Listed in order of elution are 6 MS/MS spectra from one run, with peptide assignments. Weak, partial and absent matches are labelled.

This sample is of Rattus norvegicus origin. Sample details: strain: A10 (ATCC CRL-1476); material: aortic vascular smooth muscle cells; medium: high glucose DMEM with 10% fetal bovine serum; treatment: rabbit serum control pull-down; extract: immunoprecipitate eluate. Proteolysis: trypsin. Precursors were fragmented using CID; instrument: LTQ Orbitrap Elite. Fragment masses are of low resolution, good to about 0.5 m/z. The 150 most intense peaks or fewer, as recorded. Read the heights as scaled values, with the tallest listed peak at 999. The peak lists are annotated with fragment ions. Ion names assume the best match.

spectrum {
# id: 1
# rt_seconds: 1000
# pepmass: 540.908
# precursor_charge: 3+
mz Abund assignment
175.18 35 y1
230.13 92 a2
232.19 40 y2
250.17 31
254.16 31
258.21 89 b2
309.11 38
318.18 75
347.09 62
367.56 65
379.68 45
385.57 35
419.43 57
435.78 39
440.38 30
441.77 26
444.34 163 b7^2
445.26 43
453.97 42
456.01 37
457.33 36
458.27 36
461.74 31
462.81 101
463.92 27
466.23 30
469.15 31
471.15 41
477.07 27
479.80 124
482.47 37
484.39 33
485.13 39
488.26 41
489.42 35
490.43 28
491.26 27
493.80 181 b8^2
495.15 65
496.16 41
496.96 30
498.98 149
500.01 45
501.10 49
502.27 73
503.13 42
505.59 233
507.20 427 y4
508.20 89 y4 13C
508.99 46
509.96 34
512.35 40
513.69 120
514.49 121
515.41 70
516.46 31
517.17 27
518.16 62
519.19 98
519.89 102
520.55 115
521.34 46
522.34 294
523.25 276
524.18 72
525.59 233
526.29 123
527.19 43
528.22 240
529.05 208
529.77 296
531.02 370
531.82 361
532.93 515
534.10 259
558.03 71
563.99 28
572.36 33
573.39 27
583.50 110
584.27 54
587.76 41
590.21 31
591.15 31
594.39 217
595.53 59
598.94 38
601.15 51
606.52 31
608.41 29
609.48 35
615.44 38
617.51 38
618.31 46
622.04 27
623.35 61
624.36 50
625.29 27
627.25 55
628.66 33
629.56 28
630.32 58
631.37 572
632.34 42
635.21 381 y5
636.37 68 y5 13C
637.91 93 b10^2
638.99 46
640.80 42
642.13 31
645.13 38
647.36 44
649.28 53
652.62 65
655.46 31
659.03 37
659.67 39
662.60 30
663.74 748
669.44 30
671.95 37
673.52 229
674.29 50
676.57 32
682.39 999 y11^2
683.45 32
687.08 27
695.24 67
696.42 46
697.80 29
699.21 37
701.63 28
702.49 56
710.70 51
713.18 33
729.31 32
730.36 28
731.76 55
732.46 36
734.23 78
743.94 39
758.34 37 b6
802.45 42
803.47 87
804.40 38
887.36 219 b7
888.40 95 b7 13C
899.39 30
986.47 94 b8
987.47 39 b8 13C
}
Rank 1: (+57.02)-TVYHAEEVQC(+57.02)DGR
Confidence in the match: favoured

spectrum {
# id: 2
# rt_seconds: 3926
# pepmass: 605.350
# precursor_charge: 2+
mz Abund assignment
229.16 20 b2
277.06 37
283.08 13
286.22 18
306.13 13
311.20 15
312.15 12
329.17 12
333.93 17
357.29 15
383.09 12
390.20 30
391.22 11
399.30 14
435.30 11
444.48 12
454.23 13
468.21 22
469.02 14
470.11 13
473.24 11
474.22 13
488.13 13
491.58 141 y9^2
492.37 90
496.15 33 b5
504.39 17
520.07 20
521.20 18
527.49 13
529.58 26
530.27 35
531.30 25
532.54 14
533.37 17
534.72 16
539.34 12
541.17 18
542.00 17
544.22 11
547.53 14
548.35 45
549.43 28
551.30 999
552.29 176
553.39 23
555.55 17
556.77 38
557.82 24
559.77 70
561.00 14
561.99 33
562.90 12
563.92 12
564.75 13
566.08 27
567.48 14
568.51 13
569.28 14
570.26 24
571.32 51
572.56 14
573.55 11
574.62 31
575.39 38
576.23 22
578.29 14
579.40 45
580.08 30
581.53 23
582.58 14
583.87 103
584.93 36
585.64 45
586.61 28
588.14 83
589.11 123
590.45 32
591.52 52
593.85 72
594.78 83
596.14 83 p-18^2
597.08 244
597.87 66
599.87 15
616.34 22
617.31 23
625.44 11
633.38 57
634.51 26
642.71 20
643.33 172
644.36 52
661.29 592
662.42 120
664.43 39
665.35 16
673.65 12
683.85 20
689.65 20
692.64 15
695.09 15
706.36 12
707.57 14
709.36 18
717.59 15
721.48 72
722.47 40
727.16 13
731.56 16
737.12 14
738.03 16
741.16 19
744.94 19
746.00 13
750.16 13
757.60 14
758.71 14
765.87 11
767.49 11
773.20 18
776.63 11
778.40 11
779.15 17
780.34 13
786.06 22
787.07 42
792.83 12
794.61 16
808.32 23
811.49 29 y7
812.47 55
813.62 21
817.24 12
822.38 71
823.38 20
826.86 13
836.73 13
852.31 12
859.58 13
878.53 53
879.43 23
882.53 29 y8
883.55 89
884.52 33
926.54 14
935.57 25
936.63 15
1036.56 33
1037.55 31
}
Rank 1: (+57.02)-NGVAPIIDVVR
Confidence in the match: outside chance

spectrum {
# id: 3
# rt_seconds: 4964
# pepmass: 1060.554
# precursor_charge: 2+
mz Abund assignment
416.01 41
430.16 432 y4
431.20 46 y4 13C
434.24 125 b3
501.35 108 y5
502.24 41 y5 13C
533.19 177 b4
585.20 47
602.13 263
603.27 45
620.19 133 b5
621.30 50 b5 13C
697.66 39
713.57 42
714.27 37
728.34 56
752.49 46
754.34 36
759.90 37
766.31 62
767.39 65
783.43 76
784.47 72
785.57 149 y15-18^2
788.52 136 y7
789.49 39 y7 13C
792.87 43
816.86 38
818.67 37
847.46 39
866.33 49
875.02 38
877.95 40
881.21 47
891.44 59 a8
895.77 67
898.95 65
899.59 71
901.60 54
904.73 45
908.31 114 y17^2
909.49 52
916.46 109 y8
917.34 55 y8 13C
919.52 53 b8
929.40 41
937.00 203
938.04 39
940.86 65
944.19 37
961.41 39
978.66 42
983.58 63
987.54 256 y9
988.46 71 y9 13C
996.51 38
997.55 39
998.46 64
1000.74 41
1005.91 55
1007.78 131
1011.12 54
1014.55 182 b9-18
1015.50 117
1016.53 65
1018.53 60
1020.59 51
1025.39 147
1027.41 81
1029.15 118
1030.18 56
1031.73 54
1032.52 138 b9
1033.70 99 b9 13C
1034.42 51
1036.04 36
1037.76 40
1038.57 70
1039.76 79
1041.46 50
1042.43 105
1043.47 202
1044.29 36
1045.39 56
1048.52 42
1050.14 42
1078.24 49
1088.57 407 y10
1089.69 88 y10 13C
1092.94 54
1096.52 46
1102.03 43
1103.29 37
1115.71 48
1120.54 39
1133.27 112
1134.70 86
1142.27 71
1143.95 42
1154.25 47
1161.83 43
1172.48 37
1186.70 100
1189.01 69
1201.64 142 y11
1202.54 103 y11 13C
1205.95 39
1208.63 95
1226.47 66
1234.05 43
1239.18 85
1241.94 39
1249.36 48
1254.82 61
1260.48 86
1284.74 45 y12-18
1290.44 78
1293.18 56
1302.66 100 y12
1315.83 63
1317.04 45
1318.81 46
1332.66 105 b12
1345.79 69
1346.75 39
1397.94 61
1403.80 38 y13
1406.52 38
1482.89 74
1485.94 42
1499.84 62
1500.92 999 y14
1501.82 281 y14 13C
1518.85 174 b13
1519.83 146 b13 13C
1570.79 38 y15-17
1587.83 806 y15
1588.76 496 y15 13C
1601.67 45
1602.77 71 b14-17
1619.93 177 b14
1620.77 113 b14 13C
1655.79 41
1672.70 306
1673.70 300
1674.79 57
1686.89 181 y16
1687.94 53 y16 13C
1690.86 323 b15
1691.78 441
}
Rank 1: (+57.02)-FTQVSPTTLTAQWTAPSVK
Confidence in the match: favoured

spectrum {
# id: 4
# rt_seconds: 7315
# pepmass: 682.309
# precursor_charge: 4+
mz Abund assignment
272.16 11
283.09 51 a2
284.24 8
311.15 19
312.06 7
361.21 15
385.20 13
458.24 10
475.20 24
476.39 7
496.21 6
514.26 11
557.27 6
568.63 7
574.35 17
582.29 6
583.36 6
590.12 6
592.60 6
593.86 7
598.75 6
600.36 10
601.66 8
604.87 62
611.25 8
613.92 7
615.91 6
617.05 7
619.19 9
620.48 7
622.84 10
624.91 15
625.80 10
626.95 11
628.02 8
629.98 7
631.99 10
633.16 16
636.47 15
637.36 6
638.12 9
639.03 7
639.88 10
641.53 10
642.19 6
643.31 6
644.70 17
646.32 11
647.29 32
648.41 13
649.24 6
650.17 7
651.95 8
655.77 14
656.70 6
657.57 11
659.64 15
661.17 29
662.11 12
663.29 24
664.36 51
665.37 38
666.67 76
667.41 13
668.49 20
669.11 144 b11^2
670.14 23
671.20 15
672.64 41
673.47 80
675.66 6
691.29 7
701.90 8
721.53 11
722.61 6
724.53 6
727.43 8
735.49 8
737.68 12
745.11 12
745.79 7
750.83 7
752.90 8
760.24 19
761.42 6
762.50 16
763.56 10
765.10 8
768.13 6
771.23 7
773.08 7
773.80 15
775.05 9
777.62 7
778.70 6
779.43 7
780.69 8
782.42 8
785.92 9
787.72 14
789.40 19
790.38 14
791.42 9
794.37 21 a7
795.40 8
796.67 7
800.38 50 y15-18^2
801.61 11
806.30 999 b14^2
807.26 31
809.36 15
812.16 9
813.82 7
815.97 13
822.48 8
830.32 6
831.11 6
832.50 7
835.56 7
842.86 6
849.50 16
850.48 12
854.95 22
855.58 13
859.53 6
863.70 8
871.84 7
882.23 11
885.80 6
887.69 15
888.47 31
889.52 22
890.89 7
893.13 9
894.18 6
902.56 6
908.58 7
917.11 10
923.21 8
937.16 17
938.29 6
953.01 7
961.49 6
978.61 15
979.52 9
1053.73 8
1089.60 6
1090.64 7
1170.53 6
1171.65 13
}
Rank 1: YFPDVTVTWEVDGTTQTTGIENSK plus a calcium ion in place of two protons (+37.947 Da), site not determined
Confidence in the match: uncertain

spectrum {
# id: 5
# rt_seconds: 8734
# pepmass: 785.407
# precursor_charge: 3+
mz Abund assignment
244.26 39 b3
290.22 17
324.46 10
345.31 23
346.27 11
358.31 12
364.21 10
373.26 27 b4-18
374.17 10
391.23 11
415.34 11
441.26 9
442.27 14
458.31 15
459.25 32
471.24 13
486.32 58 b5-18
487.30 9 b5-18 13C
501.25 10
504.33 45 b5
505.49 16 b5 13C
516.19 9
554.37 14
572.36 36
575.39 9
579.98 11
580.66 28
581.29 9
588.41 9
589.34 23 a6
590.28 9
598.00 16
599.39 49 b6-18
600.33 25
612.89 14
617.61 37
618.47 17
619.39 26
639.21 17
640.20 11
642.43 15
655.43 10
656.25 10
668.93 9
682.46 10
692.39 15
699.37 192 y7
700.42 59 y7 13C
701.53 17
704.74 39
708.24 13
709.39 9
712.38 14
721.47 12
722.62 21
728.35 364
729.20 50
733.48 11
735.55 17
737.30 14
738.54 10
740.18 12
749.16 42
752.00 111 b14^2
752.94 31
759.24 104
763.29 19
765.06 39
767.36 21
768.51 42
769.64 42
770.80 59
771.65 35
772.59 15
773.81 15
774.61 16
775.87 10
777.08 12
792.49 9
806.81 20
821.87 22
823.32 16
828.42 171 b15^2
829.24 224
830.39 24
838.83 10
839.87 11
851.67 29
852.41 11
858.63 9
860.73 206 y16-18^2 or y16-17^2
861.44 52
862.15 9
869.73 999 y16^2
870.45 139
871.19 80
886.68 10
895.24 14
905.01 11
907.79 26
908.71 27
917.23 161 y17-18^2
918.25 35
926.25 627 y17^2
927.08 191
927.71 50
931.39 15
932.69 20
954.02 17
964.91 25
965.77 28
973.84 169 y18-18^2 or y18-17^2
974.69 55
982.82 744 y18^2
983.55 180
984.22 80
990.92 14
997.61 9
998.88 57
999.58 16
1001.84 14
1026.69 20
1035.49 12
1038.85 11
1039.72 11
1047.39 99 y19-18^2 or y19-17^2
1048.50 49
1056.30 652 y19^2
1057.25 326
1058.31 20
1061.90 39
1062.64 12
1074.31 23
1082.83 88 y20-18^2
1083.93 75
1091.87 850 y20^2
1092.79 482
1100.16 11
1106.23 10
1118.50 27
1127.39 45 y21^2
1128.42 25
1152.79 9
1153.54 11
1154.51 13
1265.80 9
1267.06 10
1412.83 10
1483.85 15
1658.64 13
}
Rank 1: TAAFLLPILSQIYADGPGEALR and a calcium ion in place of two protons (+37.947 Da), position not fixed by the fragments
Confidence in the match: uncertain

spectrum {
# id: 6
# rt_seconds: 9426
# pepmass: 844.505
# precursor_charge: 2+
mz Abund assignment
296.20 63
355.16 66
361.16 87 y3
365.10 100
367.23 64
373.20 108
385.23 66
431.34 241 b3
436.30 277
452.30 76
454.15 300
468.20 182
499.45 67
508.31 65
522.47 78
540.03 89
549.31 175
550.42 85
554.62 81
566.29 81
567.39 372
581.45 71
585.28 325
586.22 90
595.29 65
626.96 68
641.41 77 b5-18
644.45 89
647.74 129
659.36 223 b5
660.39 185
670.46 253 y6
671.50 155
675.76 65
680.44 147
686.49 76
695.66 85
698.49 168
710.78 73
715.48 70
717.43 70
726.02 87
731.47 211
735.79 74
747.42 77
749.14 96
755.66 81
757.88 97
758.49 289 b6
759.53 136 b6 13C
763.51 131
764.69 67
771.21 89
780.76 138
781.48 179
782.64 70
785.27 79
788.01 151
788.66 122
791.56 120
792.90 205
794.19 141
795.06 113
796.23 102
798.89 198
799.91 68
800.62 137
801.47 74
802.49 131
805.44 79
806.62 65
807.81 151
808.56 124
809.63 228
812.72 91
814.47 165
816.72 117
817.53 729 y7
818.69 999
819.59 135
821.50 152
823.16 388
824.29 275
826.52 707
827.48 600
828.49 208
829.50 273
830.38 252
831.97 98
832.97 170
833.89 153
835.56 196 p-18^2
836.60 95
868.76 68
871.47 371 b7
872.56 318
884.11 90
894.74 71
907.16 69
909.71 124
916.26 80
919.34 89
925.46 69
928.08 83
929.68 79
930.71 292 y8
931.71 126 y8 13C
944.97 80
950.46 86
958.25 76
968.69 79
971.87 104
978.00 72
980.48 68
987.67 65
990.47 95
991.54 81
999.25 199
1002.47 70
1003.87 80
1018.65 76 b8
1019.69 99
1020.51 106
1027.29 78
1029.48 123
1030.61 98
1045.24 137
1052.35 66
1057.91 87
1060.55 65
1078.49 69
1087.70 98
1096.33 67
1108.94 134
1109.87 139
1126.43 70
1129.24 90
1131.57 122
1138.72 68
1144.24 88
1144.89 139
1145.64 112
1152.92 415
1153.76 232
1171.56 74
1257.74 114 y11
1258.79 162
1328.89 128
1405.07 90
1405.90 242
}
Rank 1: (+57.02)-ILFLDVLFPLVVDK
Confidence in the match: uncertain